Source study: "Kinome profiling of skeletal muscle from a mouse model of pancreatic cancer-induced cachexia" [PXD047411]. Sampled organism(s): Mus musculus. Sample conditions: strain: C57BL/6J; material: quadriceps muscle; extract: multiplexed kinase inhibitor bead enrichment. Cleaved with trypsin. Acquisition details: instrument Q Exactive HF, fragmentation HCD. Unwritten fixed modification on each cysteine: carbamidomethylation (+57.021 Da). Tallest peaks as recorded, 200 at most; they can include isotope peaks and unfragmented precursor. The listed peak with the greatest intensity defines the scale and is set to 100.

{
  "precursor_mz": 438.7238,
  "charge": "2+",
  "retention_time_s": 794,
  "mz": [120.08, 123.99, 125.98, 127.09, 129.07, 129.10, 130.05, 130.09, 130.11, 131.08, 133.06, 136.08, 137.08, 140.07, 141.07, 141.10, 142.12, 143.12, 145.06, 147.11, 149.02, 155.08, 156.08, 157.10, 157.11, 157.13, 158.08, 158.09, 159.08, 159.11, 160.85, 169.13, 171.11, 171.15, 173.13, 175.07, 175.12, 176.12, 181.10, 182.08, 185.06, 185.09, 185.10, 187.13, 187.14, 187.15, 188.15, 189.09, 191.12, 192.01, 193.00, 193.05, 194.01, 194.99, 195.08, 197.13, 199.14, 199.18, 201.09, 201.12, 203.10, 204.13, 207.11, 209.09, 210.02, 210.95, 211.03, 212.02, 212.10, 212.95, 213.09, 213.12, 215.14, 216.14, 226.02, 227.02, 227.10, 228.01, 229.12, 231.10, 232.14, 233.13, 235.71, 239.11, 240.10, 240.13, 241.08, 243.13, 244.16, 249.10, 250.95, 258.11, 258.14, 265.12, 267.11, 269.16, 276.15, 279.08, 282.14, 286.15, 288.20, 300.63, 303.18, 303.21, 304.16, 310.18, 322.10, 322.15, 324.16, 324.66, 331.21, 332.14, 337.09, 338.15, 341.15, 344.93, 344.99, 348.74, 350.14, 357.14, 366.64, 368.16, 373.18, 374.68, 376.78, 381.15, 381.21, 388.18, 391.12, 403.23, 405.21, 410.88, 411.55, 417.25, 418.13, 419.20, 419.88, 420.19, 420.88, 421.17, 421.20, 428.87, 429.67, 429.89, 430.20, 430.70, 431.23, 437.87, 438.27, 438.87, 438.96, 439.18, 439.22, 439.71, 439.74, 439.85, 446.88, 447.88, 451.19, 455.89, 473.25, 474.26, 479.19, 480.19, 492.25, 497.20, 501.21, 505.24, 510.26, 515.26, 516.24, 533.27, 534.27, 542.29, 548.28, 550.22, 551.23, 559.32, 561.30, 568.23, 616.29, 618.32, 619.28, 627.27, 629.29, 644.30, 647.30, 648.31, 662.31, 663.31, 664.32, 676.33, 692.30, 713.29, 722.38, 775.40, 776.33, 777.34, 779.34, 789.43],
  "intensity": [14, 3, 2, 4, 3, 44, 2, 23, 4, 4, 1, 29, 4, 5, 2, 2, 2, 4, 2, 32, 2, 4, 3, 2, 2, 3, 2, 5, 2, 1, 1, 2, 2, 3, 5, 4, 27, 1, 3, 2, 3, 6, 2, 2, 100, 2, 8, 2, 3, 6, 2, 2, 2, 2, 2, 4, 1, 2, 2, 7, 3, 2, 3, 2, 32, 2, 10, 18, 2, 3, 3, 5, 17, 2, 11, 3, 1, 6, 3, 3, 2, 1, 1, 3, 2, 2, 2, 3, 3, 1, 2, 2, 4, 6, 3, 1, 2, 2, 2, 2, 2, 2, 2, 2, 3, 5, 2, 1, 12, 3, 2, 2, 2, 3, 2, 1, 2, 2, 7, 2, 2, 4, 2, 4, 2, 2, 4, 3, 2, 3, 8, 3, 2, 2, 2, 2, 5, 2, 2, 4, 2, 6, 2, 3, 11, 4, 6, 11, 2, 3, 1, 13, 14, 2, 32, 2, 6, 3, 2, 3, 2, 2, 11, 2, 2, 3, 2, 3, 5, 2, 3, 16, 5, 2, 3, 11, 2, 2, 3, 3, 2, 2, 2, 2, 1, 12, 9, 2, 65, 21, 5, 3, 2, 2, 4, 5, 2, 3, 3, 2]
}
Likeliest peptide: TLEQTER, 0.99
Monoisotopic mass: 875.4349 Da | Share of listed intensity explained: 30% | Bonds covered: 6 of 6 | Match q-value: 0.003 | Observed mass: 875.433 Da | Peptide ends: one end was not made by the enzyme | Order not shown by the fragments: none
Fragment annotation: 187.14 [a(2)], 662.31 [y(5)], 175.12 [y(1)], 663.31 [y(5) M+1], 215.14 [b(2)], 533.27 [y(4)], 644.30 [y(5)-H2O], 405.21 [y(3)], 188.15 [a(2) M+1], 775.40 [y(6)], 158.09 [y(1)-NH3], 534.27 [y(4) M+1], 664.32 [y(5) M+2], 197.13 [b(2)-H2O], 304.16 [y(2)], 388.18 [y(3)-NH3], 516.24 [y(4)-NH3], 157.11 [y(1)-H2O], 515.26 [y(4)-H2O], 216.14 [b(2) M+1], 286.15 [y(2)-H2O], 176.12 [y(1) M+1]